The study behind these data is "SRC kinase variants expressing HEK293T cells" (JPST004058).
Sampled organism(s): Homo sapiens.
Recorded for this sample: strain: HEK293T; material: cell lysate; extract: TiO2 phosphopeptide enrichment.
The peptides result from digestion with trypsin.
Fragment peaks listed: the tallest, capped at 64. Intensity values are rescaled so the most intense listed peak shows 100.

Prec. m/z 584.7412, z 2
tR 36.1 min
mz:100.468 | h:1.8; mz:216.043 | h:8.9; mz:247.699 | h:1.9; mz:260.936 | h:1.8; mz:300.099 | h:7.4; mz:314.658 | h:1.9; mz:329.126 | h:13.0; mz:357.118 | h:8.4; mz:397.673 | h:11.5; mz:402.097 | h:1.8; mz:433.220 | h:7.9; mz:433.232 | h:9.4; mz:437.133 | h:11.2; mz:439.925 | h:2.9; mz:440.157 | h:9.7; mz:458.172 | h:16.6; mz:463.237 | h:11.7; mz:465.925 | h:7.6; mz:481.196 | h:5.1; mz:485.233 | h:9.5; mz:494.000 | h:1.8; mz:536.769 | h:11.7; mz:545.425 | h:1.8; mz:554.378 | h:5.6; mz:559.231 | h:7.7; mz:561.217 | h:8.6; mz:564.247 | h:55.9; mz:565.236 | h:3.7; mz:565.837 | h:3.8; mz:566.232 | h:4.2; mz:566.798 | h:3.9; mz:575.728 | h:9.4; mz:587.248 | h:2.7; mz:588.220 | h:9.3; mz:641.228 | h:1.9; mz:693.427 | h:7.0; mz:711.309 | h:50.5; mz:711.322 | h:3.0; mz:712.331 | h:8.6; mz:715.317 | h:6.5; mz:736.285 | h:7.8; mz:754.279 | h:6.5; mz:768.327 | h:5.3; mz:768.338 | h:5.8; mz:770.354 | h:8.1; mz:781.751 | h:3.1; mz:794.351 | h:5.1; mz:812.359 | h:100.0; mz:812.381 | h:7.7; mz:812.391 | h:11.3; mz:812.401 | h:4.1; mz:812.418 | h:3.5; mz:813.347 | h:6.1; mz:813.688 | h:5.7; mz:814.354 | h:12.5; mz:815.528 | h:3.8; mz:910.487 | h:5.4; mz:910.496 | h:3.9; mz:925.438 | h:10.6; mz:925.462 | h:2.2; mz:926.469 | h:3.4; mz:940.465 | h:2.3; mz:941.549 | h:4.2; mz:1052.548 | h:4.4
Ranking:
1. Y[Phospho]LTFMEER: very strong
PTMs: phosphorylation on Y1
Chemical formula: C49H74N11O18PS
Monoisotopic mass: 1167.4672 Da
Share of listed intensity explained: 52%
Backbone bonds with an ion: 5 of 7
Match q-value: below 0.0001
Source protein: AT-rich interactive domain-containing protein 1B (ARID1B, Q8NFD5)
Position in protein: 1146-1153
Residues whose order the peaks leave open: E6-R8
Fragment assignments:
a1	216.043
a2	329.126
b2	357.118
y6-H2O++	397.673
b3-H2O	440.157
b3	458.172
y4	564.247
precursor-H2O++	575.728
y5	711.309
b5	736.285
y6-H2O	794.351
y6	812.359
y7	925.438